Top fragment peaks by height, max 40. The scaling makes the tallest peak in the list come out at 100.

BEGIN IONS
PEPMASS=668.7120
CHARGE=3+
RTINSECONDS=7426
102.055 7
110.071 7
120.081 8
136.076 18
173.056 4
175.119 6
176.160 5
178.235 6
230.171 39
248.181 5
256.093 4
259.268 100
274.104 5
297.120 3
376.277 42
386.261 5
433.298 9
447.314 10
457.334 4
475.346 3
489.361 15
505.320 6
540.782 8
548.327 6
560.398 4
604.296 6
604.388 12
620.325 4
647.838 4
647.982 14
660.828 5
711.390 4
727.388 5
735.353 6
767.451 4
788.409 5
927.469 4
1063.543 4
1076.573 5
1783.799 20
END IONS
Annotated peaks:
y1 +K[TMT6plex]	376.277
y2 +L	489.361
y3 +D	604.388
y7	1076.573
b3 +ASD	274.104
b3-H2O	256.093
immonium E	102.055
intact tag	230.171
Assignment: ASDVVK[TMT6plex]VDDELDLK[TMT6plex]
Certainty: 90%
Could also be: none found
Formula: C82[13C]8H152N18[15N]2O30
Calculated mass: 2003.1192 Da
Share of listed intensity explained: 30%
Cleavages seen: 5 of 13
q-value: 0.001
Protein match: Small ribosomal subunit protein bS1 homolog (ypfD, P38494)
Position in protein: 57-70
Residues whose order the peaks leave open: A1-D3, V4-V7, D8-L11

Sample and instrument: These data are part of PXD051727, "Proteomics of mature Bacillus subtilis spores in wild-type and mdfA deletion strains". The biological material was derived from Bacillus subtilis PY79. The sample: strain: PY79; material: mature spores; extract: high pH reversed-phase peptide fraction; fraction: 1. The protein sample was treated with trypsin for digestion. Measurements were performed with Orbitrap Fusion as the instrument.